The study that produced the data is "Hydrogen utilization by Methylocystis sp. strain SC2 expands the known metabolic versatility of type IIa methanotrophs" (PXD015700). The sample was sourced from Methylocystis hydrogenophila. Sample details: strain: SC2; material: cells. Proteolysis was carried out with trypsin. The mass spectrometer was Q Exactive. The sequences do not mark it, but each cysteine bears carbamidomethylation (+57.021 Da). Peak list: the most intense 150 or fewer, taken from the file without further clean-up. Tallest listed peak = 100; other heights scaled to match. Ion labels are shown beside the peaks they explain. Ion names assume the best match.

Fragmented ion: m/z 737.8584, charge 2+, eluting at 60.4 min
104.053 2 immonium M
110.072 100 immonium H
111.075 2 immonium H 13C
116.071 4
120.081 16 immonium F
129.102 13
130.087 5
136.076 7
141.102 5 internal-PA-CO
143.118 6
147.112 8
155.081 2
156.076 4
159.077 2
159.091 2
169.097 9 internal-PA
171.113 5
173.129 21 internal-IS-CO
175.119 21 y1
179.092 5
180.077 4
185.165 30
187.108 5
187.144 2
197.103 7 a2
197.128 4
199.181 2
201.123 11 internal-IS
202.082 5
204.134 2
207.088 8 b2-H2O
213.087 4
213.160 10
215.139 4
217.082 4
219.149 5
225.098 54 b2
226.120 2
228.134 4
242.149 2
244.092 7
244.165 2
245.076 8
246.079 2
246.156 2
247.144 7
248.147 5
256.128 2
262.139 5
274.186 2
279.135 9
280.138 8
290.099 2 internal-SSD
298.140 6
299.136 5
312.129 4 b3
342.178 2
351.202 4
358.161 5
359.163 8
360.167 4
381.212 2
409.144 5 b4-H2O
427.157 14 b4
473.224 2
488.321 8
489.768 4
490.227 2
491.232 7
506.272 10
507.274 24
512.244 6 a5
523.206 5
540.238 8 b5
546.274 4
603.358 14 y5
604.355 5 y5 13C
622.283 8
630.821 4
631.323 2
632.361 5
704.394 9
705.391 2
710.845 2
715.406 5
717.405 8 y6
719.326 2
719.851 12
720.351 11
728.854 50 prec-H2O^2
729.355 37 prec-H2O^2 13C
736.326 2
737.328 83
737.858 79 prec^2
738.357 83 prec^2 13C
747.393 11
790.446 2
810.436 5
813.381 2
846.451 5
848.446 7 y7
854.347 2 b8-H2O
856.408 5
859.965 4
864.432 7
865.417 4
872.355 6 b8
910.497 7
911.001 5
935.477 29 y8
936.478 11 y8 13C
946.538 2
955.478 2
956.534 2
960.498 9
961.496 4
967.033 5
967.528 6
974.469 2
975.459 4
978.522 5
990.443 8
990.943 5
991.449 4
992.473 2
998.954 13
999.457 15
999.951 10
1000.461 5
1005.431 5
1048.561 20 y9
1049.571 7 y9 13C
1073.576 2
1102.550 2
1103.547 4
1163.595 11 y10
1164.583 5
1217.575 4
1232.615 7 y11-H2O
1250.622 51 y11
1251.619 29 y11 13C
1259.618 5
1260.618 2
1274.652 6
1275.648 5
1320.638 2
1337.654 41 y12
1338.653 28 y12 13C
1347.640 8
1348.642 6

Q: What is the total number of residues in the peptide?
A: The peptide is 13 residues long.

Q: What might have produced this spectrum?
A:
- HSSDISMNPALFR 99%

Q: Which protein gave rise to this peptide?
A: M3 family peptidase (EHO51_12880, A0A3G8M8M5, Methylocystis rosea), residues 100 to 112; the same sequence is also encoded elsewhere (other genes: 1).